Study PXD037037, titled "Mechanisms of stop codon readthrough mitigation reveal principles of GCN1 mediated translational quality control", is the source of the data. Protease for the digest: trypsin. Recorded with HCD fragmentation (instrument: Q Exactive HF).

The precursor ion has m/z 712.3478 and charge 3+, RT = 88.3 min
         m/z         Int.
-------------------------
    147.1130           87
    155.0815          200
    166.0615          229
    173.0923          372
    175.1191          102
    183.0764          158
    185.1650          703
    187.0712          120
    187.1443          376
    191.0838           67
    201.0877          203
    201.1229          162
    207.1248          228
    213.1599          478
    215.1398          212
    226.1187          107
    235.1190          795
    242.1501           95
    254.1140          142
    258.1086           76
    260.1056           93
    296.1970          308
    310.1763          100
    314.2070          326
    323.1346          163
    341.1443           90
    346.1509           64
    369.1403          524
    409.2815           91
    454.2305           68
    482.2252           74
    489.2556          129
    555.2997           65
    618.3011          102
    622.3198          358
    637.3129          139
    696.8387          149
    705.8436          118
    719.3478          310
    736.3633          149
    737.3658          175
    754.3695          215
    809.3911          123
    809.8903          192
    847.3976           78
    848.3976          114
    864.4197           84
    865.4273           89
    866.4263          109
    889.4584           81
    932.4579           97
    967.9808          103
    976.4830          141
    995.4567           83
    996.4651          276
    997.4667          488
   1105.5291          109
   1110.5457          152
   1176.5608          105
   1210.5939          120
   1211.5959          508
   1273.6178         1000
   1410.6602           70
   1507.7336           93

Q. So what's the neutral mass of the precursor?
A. Subtract 1.00728 from the m/z and multiply the result by 3: 2134.022 Da.

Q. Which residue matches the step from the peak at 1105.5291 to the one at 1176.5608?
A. The spacing comes out at 71.0317. That corresponds to alanine (A), residue mass 71.0371.

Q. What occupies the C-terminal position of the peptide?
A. R = arginine.

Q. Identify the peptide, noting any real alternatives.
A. EAADLQPHPAESGITEQWR (99%)

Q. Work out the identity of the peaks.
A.
173.0923: a2
175.1191: y1
183.0764: b2-18
201.0877: b2
254.1140: b3-18
258.1086: int. AAD
369.1403: b4-18
454.2305: int. DLQP
482.2252: b5-18
489.2556: y3
618.3011: y4
637.3129: y11^2+
696.8387: y12-18^2+
705.8436: y12^2+
719.3478: y5
754.3695: y13^2+
809.3911: y14-18^2+
809.8903: y14-17^2+
866.4263: y15-17^2+
889.4584: y7
932.4579: y16^2+
967.9808: y17^2+
976.4830: y8
1105.5291: y9
1176.5608: y10
1273.6178: y11
1507.7336: y13
Apparently also in the isolation window: IVTIMQNPSQYK, 2+, precursor 711.38. Ions: y1 147.1130, b2 213.1599, y2 310.1763, b3 314.2070, y5 622.3198, y6 736.3633, y7 864.4197, y8 995.4567